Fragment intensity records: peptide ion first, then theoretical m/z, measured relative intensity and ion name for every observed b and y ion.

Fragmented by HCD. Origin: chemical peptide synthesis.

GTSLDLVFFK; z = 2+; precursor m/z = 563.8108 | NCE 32
[147.113, 230] [y1],[159.076, 310] [b2],[246.108, 60] [b3],[294.181, 430] [y2],[359.193, 10] [b4],
[441.250, 729] [y3],[474.219, 20] [b5],[540.318, 350] [y4],[587.304, 10] [b6],[653.402, 360] [y5],
[768.429, 999] [y6],[881.513, 270] [y7],[968.545, 480] [y8]

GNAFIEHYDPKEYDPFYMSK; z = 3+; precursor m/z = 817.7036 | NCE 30
[147.113, 170] [y1],[172.072, 450] [b2],[234.145, 290] [y2],[243.109, 440] [b3],[365.185, 220] [y3],
[386.689, 30] [y6²⁺],[390.177, 100] [b4],[528.249, 210] [y4],[632.304, 30] [b6],[654.302, 240] [y10²⁺],
[675.317, 30] [y5],[701.325, 70] [b12²⁺],[702.829, 769] [y11²⁺],[769.363, 140] [b7],[772.370, 989] [y6],
[887.397, 180] [y7],[910.403, 90] [y14²⁺],[932.426, 120] [b8],[962.431, 40] [b16²⁺],[974.925, 110] [y15²⁺],
[1031.467, 160] [y16²⁺],[1047.453, 999] [b9],[1050.460, 290] [y8],[1105.001, 90] [y17²⁺],[1179.503, 370] [y9],
[1307.598, 40] [y10],[1404.650, 150] [y11]

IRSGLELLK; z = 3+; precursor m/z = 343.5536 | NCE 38
[147.113, 749] [y1],[179.116, 10] [b3²⁺],[260.197, 420] [y2],[270.192, 200] [b2],[357.224, 180] [b3],
[373.281, 100] [y3],[414.246, 999] [b4],[502.324, 50] [y4],[527.330, 210] [b5],[656.373, 130] [b6]

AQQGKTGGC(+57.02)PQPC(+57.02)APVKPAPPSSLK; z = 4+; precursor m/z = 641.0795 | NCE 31
[147.113, 70] [y1],[200.103, 370] [b2],[260.197, 30] [y2],[314.687, 30] [y6²⁺],[328.162, 50] [b3],
[347.229, 20] [y3],[398.732, 50] [y8²⁺],[444.703, 10] [b9²⁺],[462.779, 40] [y9²⁺],[483.603, 30] [y14³⁺],
[493.230, 10] [b10²⁺],[531.314, 10] [y5],[557.259, 10] [b11²⁺],[558.640, 80] [y16³⁺],[560.840, 40] [y11²⁺],
[596.358, 50] [y12²⁺],[628.366, 190] [y6],[676.374, 40] [y13²⁺],[699.404, 20] [y7],[724.900, 999] [y14²⁺],
[728.369, 30] [b8],[745.385, 140] [y22³⁺],[788.072, 120] [y23³⁺],[788.929, 10] [y15²⁺],[796.456, 300] [y8],
[837.456, 250] [y16²⁺],[888.399, 120] [b9],[924.551, 50] [y9],[974.493, 40] [y19²⁺],[1025.016, 60] [y20²⁺],
[1113.511, 20] [b11],[1120.672, 130] [y11],[1191.710, 30] [y12],[1351.740, 20] [y13],[1448.793, 60] [y14]

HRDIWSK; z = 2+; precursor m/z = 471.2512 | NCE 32
[147.113, 999] [y1],[234.145, 809] [y2],[261.643, 95] [b4²⁺],[294.167, 95] [b2],[354.682, 333] [b5²⁺],
[398.198, 380] [b6²⁺],[409.194, 476] [b3],[420.224, 143] [y3],[522.278, 428] [b4],[533.308, 95] [y4],
[708.358, 856] [b5],[795.390, 380] [b6],[804.436, 143] [y6]

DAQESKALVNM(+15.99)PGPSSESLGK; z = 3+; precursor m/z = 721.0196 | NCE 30
[147.113, 110] [y1],[187.071, 110] [b2],[204.134, 100] [y2],[315.130, 70] [b3],[317.218, 30] [y3],
[402.709, 130] [y8²⁺],[404.250, 80] [y4],[444.173, 60] [b4],[471.748, 30] [b9²⁺],[479.746, 390] [y10²⁺],
[528.770, 70] [b10²⁺],[531.205, 30] [b5],[553.263, 70] [y11²⁺],[602.287, 140] [b11²⁺],[620.325, 90] [y6],
[659.299, 40] [b6],[707.357, 50] [y7],[730.337, 90] [b7],[804.410, 420] [y8],[843.421, 180] [b8],
[859.443, 40] [y17²⁺],[861.431, 280] [y9],[923.964, 40] [y18²⁺],[942.489, 140] [b9],[958.484, 999] [y10],
[1056.532, 70] [b10],[1105.519, 30] [y11],[1203.567, 40] [b11]

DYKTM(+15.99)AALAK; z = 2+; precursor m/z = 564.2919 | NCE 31
[147.113, 729] [y1],[218.150, 405] [y2],[279.098, 81] [b2],[331.234, 108] [y3],[363.660, 27] [b6²⁺],
[399.179, 81] [b7²⁺],[402.271, 54] [y4],[407.193, 27] [b3],[425.247, 891] [y8²⁺],[455.721, 54] [b8²⁺],
[473.308, 135] [y5],[506.778, 999] [y9²⁺],[508.240, 81] [b4],[620.344, 135] [y6],[655.276, 27] [b5],
[721.391, 837] [y7],[726.313, 54] [b6],[797.350, 108] [b7],[849.486, 270] [y8],[910.434, 81] [b8],
[981.471, 54] [b9]